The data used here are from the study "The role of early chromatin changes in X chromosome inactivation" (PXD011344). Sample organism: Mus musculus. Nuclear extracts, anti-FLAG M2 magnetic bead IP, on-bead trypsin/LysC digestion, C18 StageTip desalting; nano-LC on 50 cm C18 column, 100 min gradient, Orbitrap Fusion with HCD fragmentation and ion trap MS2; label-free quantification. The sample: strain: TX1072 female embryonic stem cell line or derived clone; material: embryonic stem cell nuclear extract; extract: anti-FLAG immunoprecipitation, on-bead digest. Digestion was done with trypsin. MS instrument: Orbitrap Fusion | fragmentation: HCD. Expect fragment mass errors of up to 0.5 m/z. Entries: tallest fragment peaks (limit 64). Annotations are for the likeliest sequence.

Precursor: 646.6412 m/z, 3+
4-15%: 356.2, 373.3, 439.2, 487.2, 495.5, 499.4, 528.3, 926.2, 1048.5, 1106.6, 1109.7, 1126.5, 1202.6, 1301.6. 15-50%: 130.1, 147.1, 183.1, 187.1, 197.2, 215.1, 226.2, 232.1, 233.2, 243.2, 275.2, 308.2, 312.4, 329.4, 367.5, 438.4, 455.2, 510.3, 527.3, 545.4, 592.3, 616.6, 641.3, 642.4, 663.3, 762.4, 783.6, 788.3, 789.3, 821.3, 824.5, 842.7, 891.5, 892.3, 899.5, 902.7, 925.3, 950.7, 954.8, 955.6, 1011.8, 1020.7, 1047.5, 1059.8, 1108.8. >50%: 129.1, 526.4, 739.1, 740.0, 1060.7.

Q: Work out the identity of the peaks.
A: 147.1 = y1 +K, 373.3 = y3 +IL, 187.1 = y3++, 510.3 = y4 +H, 329.4 = y5++ +F, 438.4 = y7++ +CD, 1047.5 = y9 +GD, 455.2 = b4, 592.3 = b5 +H, 663.3 = b6 +A, 762.4 = b7 +V, 891.5 = b8 +E, 641.3 = b12++, 783.6 = b14++ +FH, 129.1 = y1-H2O, 243.2 = y2-NH3, 356.2 = y3-NH3, 308.2 = b3-H2O, 197.2 = a2, 1048.5 = y9 isotope

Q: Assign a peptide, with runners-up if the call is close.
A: [Gln->pyro-Glu]-QLTEHAVEGDCDFHILK [confident, 99%]